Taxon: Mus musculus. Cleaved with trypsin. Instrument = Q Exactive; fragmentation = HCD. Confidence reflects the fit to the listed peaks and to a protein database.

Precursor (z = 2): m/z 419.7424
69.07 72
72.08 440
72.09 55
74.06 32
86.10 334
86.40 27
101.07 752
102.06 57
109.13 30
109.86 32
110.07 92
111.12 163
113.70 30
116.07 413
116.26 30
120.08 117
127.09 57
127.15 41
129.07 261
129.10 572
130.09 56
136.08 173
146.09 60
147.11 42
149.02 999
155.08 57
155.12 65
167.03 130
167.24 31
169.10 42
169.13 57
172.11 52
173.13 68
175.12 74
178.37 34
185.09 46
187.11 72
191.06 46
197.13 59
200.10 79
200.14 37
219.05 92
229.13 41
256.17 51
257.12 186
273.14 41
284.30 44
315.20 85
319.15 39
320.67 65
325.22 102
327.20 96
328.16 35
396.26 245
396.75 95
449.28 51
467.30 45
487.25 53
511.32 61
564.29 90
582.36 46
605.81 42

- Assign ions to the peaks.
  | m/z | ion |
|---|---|
| 116.07 | y1 |
| 187.11 | y2 |
| 315.20 | y3 |
| 511.32 | y5 |
| 256.17 | y5 2+ |
| 582.36 | y6 |
| 129.07 | b2 |
| 257.12 | b3 |
| 328.16 | b4 |
| 169.10 | y2-H2O |
| 396.26 | y4-H2O |
| 101.07 | a2 |
| 229.13 | a3 |
| 325.22 | int(PVK) |
| 72.08 | immonium V |

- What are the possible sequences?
  GAQAPVKAP [99%]

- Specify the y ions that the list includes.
  y1, y2, y3, y5 and y6.